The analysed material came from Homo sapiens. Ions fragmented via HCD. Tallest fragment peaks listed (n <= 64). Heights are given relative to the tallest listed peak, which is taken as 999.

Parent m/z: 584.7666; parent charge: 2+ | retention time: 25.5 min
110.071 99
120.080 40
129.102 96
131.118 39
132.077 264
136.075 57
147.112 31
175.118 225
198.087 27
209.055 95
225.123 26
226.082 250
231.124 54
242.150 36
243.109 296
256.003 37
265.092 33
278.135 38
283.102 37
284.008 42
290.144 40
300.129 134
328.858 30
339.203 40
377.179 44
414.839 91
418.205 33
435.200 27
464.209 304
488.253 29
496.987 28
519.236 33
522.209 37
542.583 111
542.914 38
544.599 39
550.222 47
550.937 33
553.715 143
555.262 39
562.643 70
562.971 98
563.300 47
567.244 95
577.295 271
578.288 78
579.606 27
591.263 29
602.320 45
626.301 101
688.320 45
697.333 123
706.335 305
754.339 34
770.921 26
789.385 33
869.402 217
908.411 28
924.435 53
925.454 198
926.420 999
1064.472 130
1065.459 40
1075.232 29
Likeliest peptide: NQGYELSSDR
Conf.: almost certain
Modified residues: none
Precursor error: +2.6 ppm
Share of listed intensity explained: 53%
Bonds covered: 8 of 9
Protein's organism: Homo sapiens
Precursor neutral mass: 1167.519 Da
Fragment annotation:
- 136.08: imm. Y
- 175.12: y(1)
- 226.08: b(2)-17
- 243.11: b(2)
- 283.10: b(3)-17
- 290.14: y(2)
- 300.13: b(3)
- 377.18: y(3)
- 435.20: y(7)^2
- 464.21: y(4)
- 519.24: y(9)-17^2
- 577.30: y(5)
- 688.32: y(6)-18
- 706.34: y(6)
- 869.40: y(7)
- 908.41: y(8)-18
- 926.42: y(8)